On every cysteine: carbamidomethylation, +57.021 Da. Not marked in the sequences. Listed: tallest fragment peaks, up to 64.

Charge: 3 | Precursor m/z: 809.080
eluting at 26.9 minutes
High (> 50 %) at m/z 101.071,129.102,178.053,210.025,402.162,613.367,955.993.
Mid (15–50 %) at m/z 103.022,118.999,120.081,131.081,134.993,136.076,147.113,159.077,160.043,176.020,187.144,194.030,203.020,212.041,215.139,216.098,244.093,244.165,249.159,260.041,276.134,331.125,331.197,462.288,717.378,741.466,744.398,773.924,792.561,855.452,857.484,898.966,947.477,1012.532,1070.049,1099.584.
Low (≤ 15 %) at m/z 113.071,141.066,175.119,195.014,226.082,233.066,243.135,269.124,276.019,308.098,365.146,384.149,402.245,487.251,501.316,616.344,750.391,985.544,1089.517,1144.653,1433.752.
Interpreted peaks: imm. Q 101.071, y6 613.367, b4 402.162, y1-H2O 129.102, y16++ 955.993, imm. F 120.081, imm. Y 136.076, y2 244.165, y18++ 1070.049, y3 331.197, y12++ 717.378, int(SQD) 331.125, y15++ 898.966, b2 159.077, a2 131.081, y17++ 1012.532, y13++ 773.924, y16-NH3++ 947.477, y7 741.466, y14++ 855.452, y1 147.113, b3-H2O 269.124, int(NSY) 365.146, y12 1433.752, b2-H2O 141.066, b4-H2O 384.149, y10 1144.653
Rank 1: ASQDINSYLSW[+15.9949]FQQKPGKSPK, fair

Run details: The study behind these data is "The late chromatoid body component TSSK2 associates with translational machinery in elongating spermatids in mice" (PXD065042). Sampled organism(s): Mus musculus. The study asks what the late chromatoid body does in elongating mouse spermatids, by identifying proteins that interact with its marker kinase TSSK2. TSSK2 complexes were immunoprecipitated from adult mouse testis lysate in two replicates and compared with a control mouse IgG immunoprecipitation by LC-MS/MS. Digestion of the proteins employed trypsin. Fragmentation was carried out by HCD, with Q Exactive HF as the instrument.